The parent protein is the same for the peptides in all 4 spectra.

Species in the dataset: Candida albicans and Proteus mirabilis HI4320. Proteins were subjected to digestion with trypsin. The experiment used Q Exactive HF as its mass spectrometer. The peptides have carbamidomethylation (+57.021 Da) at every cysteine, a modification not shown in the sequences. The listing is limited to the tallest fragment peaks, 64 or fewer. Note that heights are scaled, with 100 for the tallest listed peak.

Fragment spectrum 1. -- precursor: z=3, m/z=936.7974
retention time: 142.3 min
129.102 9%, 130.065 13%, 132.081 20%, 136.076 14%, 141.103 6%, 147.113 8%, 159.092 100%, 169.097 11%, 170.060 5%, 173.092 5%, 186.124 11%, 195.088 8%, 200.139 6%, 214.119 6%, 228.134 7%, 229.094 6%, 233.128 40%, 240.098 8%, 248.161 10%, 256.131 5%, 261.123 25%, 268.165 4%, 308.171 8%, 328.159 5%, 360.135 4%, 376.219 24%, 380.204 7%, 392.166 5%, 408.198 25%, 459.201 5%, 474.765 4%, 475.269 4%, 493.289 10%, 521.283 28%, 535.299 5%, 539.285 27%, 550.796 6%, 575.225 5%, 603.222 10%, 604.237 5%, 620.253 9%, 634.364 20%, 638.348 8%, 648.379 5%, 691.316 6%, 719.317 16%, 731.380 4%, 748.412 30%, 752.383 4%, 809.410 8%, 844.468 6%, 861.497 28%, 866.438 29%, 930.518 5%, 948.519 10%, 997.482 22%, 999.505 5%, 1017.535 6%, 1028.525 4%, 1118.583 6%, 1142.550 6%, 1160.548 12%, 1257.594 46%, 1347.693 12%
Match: NVGHIINISSTAASWPYMGGNVYGATK
Confidence in the match: 99%
Fragment ions: y1 = 147.113; y2 = 248.161; y4 = 376.219; y5 = 539.285; y6 = 638.348; y7 = 752.383; y8 = 809.410; y9 = 866.438; y10 = 997.482; y11 = 1160.548; y12 = 1257.594; y26^2 = 1347.693; b2 = 214.119; b4 = 408.198; b5 = 521.283; b6 = 634.364; b7 = 748.412; b8 = 861.497; b9 = 948.519; b9^2 = 474.765; y1-18 = 129.102; y11-18 = 1142.550; b7-17 = 731.380; b8-17 = 844.468; b9-18 = 930.518; b10-18 = 1017.535; b11-18 = 1118.583; a2 = 186.124; a4 = 380.204; a5 = 493.289; int TA = 173.092; int GH = 195.088; int IN-28 = 200.139; int IN = 228.134; int GGN = 229.094; int PY-28 = 233.128; int PY = 261.123; int GHI = 308.171; int GGNV = 328.159; int MGGN = 360.135; int PYM = 392.166; int PYMGGN = 620.253; imm. Y = 136.076; imm. W = 159.092; b9^2+i = 475.269

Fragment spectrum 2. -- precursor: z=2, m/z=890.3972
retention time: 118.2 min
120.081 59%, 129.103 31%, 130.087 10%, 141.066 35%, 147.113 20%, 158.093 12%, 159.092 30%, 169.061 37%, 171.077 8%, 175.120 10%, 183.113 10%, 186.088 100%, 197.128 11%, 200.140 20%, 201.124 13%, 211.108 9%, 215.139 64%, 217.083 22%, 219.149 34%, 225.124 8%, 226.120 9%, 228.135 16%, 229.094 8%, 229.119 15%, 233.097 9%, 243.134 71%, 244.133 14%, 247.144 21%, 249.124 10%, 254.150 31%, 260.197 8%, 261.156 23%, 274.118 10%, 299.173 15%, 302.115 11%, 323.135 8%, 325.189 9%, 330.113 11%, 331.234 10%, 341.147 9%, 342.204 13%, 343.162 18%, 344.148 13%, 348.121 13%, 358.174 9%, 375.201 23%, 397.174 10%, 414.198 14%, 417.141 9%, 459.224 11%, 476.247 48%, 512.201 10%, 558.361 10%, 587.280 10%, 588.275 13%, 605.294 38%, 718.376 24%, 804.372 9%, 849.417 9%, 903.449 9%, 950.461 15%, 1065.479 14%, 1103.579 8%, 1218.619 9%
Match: ANLDDWDTMIETNNK
Confidence in the match: 99%
Fragment ions: y1 = 147.113; y2 = 261.156; y3 = 375.201; y4 = 476.247; y5 = 605.294; y6 = 718.376; y7 = 849.417; y8 = 950.461; y9 = 1065.479; b2 = 186.088; b3 = 299.173; b4 = 414.198; y1-18 = 129.103; y1-17 = 130.087; y2-17 = 244.133; y3-17 = 358.174; y4-17 = 459.224; y5-18 = 587.280; b2-17 = 169.061; b4-17 = 397.174; b5-17 = 512.201; a2 = 158.093; int NL-28 = 200.140; int LD-28 = 201.124; int IE-28 = 215.139; int DT = 217.083; int IE-18 = 225.124; int NL = 228.135; int NN = 229.094; int LD = 229.119; int TM = 233.097; int IE = 243.134; int DW-28 = 274.118; int DW = 302.115; int DTM-18 = 330.113; int NLD = 343.162; int LDD = 344.148; int DTM = 348.121; int DDW = 417.141; imm. W = 159.092

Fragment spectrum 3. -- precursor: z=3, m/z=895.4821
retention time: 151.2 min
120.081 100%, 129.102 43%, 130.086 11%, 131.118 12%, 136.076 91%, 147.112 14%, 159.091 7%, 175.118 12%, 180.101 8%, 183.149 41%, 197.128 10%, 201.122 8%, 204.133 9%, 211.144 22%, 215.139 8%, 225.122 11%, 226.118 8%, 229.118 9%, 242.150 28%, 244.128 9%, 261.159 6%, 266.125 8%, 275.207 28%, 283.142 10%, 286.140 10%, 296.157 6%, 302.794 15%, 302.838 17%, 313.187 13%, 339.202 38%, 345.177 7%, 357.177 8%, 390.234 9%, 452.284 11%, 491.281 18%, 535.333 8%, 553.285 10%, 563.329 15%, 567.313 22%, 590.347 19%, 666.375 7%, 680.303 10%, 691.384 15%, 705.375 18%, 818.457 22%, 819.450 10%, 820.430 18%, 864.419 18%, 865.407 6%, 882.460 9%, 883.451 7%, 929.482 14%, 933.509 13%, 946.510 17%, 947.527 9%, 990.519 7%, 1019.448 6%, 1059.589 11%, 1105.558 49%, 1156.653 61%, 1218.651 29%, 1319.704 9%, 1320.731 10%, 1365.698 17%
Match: LQALHQELGDLFYPLQLDVTDKK
Confidence in the match: 99%
Fragment ions: y1 = 147.112; y2 = 275.207; y3 = 390.234; y4 = 491.281; y5 = 590.347; y6 = 705.375; y7 = 818.457; y8 = 946.510; y9 = 1059.589; y10 = 1156.653; y11 = 1319.704; b2 = 242.150; b3 = 313.187; b5 = 563.329; b6 = 691.384; b7 = 820.430; b8 = 933.509; b9 = 990.519; b10 = 1105.558; b10^2 = 553.285; b11 = 1218.651; b12 = 1365.698; y1-18 = 129.102; y1-17 = 130.086; y8-17 = 929.482; b2-17 = 225.122; b3-17 = 296.157; a5 = 535.333; int PL-28 = 183.149; int VT = 201.122; int PL = 211.144; int DL = 229.118; int DK = 244.128; int LF = 261.159; int HQ = 266.125; int LGD = 286.140; int PLQ = 339.202; int TDK = 345.177; int QLD = 357.177; int PLQL = 452.284; int PLQLD = 567.313; int PLQLDV = 666.375; imm. F = 120.081; imm. Y = 136.076

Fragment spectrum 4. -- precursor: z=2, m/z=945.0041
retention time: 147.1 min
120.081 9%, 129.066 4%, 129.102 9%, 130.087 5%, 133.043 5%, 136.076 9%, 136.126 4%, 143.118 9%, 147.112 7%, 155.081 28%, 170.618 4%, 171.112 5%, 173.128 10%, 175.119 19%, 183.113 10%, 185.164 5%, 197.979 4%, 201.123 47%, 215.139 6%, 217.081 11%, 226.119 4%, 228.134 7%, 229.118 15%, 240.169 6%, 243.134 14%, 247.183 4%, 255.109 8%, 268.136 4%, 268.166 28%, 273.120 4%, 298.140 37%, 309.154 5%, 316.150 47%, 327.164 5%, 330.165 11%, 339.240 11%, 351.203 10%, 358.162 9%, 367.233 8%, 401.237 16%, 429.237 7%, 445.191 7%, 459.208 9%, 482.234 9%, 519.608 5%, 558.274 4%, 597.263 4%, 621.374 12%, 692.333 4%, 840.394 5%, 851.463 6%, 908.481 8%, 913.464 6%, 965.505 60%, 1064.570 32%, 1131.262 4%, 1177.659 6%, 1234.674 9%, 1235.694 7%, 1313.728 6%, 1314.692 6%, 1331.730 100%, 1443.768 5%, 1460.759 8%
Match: VTDIEPGLVGGTEFSLVR
Confidence in the match: 99%
Fragment ions: y1 = 175.119; y5 = 621.374; y7 = 851.463; y8 = 908.481; y9 = 965.505; y10 = 1064.570; y11 = 1177.659; y12 = 1234.674; y13 = 1331.730; y14 = 1460.759; b2 = 201.123; b3 = 316.150; b4 = 429.237; b5 = 558.274; y13-18 = 1313.728; y13-17 = 1314.692; b2-18 = 183.113; b3-18 = 298.140; a2 = 173.128; a4 = 401.237; int GL-28 = 143.118; int PG = 155.081; int GL = 171.112; int IE-28 = 215.139; int TD = 217.081; int DI = 229.118; int IE = 243.134; int PGL = 268.166; int TDI = 330.165; int DIE = 358.162; int PGLV = 367.233; int TDIE = 459.208; imm. F = 120.081

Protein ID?
NADP-dependent L-serine/L-allo-threonine dehydrogenase (ydfG, B4EVX9, Proteus mirabilis).

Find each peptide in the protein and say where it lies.
LQALHQELGDLFYPLQLDVTDKK (37-59), ANLDDWDTMIETNNK (94-108), NVGHIINISSTAASWPYMGGNVYGATK (125-151), VTDIEPGLVGGTEFSLVR (172-189).

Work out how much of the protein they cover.
83 out of 249 residues (33%).